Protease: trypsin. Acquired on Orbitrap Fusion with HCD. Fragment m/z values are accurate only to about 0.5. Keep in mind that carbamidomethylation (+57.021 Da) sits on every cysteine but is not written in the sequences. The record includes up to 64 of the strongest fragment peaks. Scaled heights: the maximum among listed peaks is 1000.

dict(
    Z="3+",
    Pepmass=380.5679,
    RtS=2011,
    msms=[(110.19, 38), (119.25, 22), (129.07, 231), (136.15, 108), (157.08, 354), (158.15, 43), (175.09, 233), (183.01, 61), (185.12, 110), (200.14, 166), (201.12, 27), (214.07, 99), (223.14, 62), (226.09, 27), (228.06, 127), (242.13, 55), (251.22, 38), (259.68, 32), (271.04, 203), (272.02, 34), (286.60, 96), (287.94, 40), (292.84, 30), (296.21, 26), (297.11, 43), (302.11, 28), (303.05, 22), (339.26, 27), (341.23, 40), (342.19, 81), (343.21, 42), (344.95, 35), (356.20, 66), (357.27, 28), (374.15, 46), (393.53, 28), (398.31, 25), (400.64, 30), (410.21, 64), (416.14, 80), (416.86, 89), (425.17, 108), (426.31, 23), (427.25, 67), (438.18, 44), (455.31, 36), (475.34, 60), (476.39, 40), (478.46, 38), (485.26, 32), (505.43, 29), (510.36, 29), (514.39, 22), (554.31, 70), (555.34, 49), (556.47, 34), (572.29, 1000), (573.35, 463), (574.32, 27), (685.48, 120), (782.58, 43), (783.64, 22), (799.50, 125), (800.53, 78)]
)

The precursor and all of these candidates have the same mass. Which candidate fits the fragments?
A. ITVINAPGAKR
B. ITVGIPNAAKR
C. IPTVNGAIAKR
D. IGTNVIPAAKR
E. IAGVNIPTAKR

E
How many b and y ions does each candidate match? 5 for A, 4 for B, 3 for C, 6 for D and 15 for E.

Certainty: 99%
Assignments:
- y1-H2O or a2, 157.08
- y1, 175.09
- b2, 185.12
- a3, 214.07
- b5++, 228.06
- b3, 242.13
- y5++, 286.60
- b4, 341.23
- y3-H2O, 356.20
- y3, 374.15
- b5, 455.31
- y4, 475.34
- y9++, 478.46
- y5, 572.29
- y5 iso1, 573.35
- y6, 685.48
- y7, 799.50
- y7 iso1, 800.53